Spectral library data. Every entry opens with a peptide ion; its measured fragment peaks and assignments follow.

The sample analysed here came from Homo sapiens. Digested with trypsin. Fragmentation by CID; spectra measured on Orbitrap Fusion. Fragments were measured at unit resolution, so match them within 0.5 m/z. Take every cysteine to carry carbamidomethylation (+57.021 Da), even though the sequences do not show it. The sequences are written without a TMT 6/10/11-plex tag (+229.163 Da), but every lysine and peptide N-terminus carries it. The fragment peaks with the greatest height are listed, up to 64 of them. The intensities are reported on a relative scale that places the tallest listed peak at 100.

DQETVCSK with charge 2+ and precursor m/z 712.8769
230.10 | 7.8,
345.20 | 10.4 [b(1)],
376.32 | 9.6 [y(1)],
436.17 | 6.6,
463.27 | 6.4 [y(2)],
473.22 | 5.8 [b(2)],
487.40 | 5.9,
509.95 | 5.7,
513.66 | 10.9,
538.53 | 5.7,
539.70 | 5.8,
540.35 | 10.2,
560.15 | 5.7,
574.26 | 6.1 [a(3)],
581.37 | 7.8,
590.93 | 6.1,
602.35 | 12.5 [b(3)],
623.42 | 13.5 [y(3)],
624.37 | 7.7,
633.46 | 16.0,
638.87 | 13.8,
651.41 | 8.1,
652.33 | 5.2,
662.43 | 6.8,
667.98 | 14.6,
669.56 | 16.6,
671.84 | 11.0,
672.98 | 5.8,
677.35 | 13.1,
679.39 | 13.8,
680.64 | 27.0,
681.40 | 20.3,
682.24 | 16.3,
683.40 | 30.6,
685.38 | 10.3 [b(4)-H2O],
686.25 | 7.1,
690.31 | 5.7,
691.21 | 8.8,
692.33 | 5.9,
694.43 | 37.5,
695.42 | 100.0,
696.61 | 16.6,
697.59 | 10.6,
698.59 | 8.5,
699.55 | 5.9,
700.63 | 16.0,
702.48 | 10.7,
703.61 | 25.2,
704.50 | 14.5,
722.43 | 7.7 [y(4)],
802.33 | 5.6 [b(5)],
823.48 | 17.5 [y(5)],
851.93 | 6.4,
852.89 | 6.2,
866.35 | 5.4,
879.97 | 6.5,
962.50 | 5.2 [b(6)],
990.97 | 5.3,
1080.60 | 10.3 [y(7)],
1161.61 | 5.4,
1266.58 | 9.5,
1267.58 | 19.5,
1268.75 | 12.9,
1270.60 | 8.4
Confidence: high, 99%

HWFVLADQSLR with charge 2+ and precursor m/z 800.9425
367.25 | 28.7 [b(1)],
503.35 | 81.0 [y(4)],
504.30 | 20.0 [y(4) M+1],
553.31 | 23.8 [b(2)],
648.41 | 20.1,
664.37 | 20.2,
666.40 | 30.1,
689.46 | 22.7 [y(6)],
697.13 | 19.8,
700.53 | 64.7 [b(3)],
717.68 | 20.4,
721.39 | 29.3,
722.42 | 19.0,
731.53 | 18.8,
732.37 | 23.9,
735.78 | 18.5,
740.82 | 24.2,
741.83 | 26.3,
743.25 | 43.7,
755.82 | 20.2,
761.44 | 18.3,
766.07 | 33.1,
768.09 | 22.9,
769.08 | 40.8,
771.75 | 30.4,
774.37 | 26.4,
775.30 | 24.6,
777.90 | 20.7,
779.55 | 48.8,
780.63 | 26.5,
781.56 | 24.3,
782.71 | 54.0,
783.50 | 28.3,
784.46 | 30.5,
785.35 | 52.4,
786.37 | 37.1,
788.43 | 31.1,
789.51 | 47.3,
792.04 | 30.0 [prec-H2O++],
821.69 | 19.7,
827.64 | 20.1,
834.61 | 27.6,
840.55 | 25.4,
845.62 | 23.4,
861.24 | 28.3,
868.65 | 38.0,
873.89 | 23.1,
878.44 | 18.4,
879.41 | 19.4,
885.70 | 23.7,
901.65 | 37.9 [y(8)],
902.63 | 19.1 [y(8) M+1],
912.68 | 34.1 [b(5)],
924.14 | 23.1,
956.97 | 33.5,
984.47 | 23.3,
1048.70 | 56.7 [y(9)],
1049.69 | 28.0 [y(9) M+1],
1098.68 | 100.0 [b(7)],
1099.69 | 31.1 [b(7) M+1],
1113.52 | 21.5,
1234.72 | 75.5 [y(10)],
1235.72 | 44.7 [y(10) M+1],
1444.82 | 20.3
Confidence: high, 98%

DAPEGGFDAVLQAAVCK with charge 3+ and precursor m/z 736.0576
313.24 | 5.1,
376.30 | 19.7 [y(1)],
377.37 | 4.2 [y(1) M+1],
403.14 | 4.0,
427.28 | 3.7,
518.30 | 6.4 [y(2)-H2O],
536.34 | 51.2 [y(2)],
537.35 | 17.0 [y(2) M+1],
538.33 | 6.7,
545.32 | 14.0 [b(9)++],
557.68 | 8.8,
558.52 | 7.5,
580.89 | 3.6,
592.55 | 4.8,
593.28 | 7.5,
594.95 | 22.7 [b(10)++ or y(9)++],
595.72 | 7.1,
601.97 | 8.9,
635.37 | 24.0 [y(3)],
636.35 | 9.0 [y(3) M+1],
637.33 | 3.4,
649.27 | 34.5,
650.15 | 16.0,
651.51 | 17.8 [b(11)++],
652.23 | 4.4,
658.14 | 4.3,
658.98 | 3.5,
693.68 | 50.6,
694.45 | 18.1,
699.97 | 12.7,
706.45 | 35.8 [y(4)],
707.43 | 8.1 [y(4) M+1],
724.19 | 4.3,
742.19 | 4.6,
751.10 | 74.6 [b(13)++],
752.01 | 29.4,
764.45 | 4.7,
777.53 | 15.9 [y(5)],
786.61 | 82.1 [b(14)++],
787.59 | 14.3,
820.36 | 28.6,
821.37 | 16.7,
822.35 | 9.3,
823.50 | 5.7,
836.18 | 100.0 [b(15)++],
837.13 | 15.3,
844.74 | 8.1,
845.65 | 7.9,
858.82 | 3.7,
870.78 | 4.9,
891.41 | 11.2,
892.34 | 10.8,
893.37 | 8.3,
905.55 | 6.4 [y(6)],
916.02 | 10.2 [b(16)++],
958.76 | 3.6,
959.49 | 3.5,
1018.42 | 3.7 [b(8)],
1089.58 | 3.8 [b(9)],
1184.63 | 3.6,
1185.66 | 4.0,
1188.62 | 8.8 [b(10)],
1189.68 | 5.1 [b(10) M+1],
1301.65 | 3.7 [b(11)]
Confidence: high, 99%

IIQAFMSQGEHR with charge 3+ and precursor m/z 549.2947
279.18 | 6.6,
292.76 | 8.9,
305.02 | 14.1,
312.20 | 13.1 [y(2)],
328.39 | 20.6,
330.79 | 9.9,
357.32 | 19.7 [y(6)++],
376.36 | 7.3,
388.23 | 5.1,
401.84 | 22.9,
422.62 | 13.0 [y(7)++],
423.43 | 9.1,
441.25 | 12.0 [y(3)],
447.41 | 6.0,
456.43 | 11.3 [b(2)],
473.50 | 5.3,
491.52 | 27.7,
492.42 | 4.9,
496.48 | 15.9 [y(8)++],
497.23 | 6.8,
498.28 | 53.6 [y(4)],
499.22 | 13.0 [y(4) M+1],
500.47 | 5.6,
501.41 | 5.9,
510.90 | 12.9 [b(7)++],
531.60 | 5.0,
532.30 | 6.5,
533.51 | 5.2,
534.33 | 11.4,
536.94 | 7.0,
538.00 | 14.4,
543.53 | 28.1 [prec-H2O+++],
557.16 | 6.9,
584.41 | 18.4 [b(3)],
585.46 | 8.7 [b(3) M+1],
600.22 | 8.0,
601.06 | 6.6,
603.30 | 7.6,
604.31 | 7.7,
609.24 | 7.0,
626.47 | 26.3 [y(5)],
627.42 | 14.9,
636.14 | 7.3,
647.43 | 9.8,
654.64 | 7.9,
655.51 | 100.0 [b(4)],
656.51 | 37.0 [b(4) M+1],
696.40 | 8.8 [y(6)-NH3],
713.41 | 67.3 [y(6)],
714.38 | 40.0 [y(6) M+1],
715.41 | 12.9,
722.83 | 5.4,
736.53 | 32.9 [b(11)++],
745.40 | 7.3,
802.59 | 80.1 [b(5)],
803.58 | 29.5 [b(5) M+1],
804.49 | 11.5,
827.43 | 5.3 [y(7)-NH3],
844.43 | 44.1 [y(7)],
845.37 | 19.9 [y(7) M+1],
846.40 | 5.7,
932.65 | 5.8,
933.57 | 17.2 [b(6)],
934.61 | 7.4 [b(6) M+1]
Confidence: high, 99%

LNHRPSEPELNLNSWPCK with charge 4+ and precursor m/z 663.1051
317.27 | 38.3 [y(3)++],
318.27 | 4.5,
376.25 | 7.1 [y(1)],
410.26 | 6.6,
506.57 | 2.7,
532.47 | 4.7,
536.33 | 6.6 [y(2)],
543.92 | 3.4,
582.07 | 13.2 [b(13)+++],
600.08 | 3.9,
605.12 | 15.3,
605.87 | 12.6,
607.32 | 2.9,
611.18 | 32.6 [b(14)+++],
612.31 | 3.0,
614.81 | 2.5,
621.99 | 3.0,
623.28 | 3.2,
624.14 | 2.6,
627.03 | 3.7,
631.61 | 3.3,
632.56 | 6.3,
633.40 | 100.0 [y(3)],
634.39 | 23.5 [y(3) M+1],
635.36 | 6.8,
636.57 | 4.1,
638.24 | 2.6,
641.42 | 3.9,
642.37 | 7.6,
643.36 | 5.8,
645.38 | 3.5 [b(9)++],
646.05 | 3.9,
647.05 | 3.1,
648.13 | 5.9,
649.61 | 4.7,
650.58 | 8.5,
652.16 | 10.0,
652.98 | 6.0,
654.34 | 9.6,
657.32 | 4.1,
673.41 | 15.0 [b(15)+++],
674.19 | 2.8,
690.85 | 3.1,
699.76 | 5.3,
702.14 | 6.2 [b(10)++],
705.35 | 3.4,
711.58 | 3.0,
713.68 | 2.7,
759.10 | 14.0 [b(11)++],
760.00 | 4.7,
815.65 | 20.4 [b(12)++],
816.51 | 4.8,
872.71 | 29.3 [b(13)++],
873.62 | 6.2,
898.42 | 2.9,
907.15 | 50.9 [b(14)-H2O++],
908.35 | 17.2,
916.20 | 36.5 [b(14)++],
917.09 | 8.4,
1000.36 | 4.8,
1001.14 | 5.9,
1009.22 | 58.1 [b(15)++],
1010.21 | 18.1,
1168.64 | 4.0
Confidence: high, 99%